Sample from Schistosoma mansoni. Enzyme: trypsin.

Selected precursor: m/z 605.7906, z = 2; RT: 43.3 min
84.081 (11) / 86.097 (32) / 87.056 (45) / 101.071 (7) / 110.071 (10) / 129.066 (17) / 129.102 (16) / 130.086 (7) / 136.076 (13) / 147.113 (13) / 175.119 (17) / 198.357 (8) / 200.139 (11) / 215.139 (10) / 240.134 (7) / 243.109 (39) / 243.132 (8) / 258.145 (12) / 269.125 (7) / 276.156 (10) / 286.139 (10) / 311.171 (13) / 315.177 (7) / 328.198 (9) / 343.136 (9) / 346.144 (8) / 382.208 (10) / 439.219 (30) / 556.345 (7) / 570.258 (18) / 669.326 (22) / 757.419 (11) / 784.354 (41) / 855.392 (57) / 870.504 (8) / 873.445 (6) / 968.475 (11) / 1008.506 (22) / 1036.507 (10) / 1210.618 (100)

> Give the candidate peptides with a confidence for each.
{"AGNLADVMYEK": "secure, 99%"}

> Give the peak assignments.
84.081 → immonium K-NH3
86.097 → immonium L/I
87.056 → immonium N
101.071 → a2
129.066 → b2
129.102 → y1-H2O
130.086 → y1-NH3
136.076 → immonium Y
147.113 → y1
243.109 → b3
258.145 → y2-H2O
276.156 → y2
286.139 → int. ADV
346.144 → int. DVM
439.219 → y3
570.258 → y4
669.326 → y5
784.354 → y6
855.392 → y7
968.475 → y8

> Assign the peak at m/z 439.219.
The ion at m/z 439.219 is y3, corresponding to the last 3 residues (YEK), charge 1+.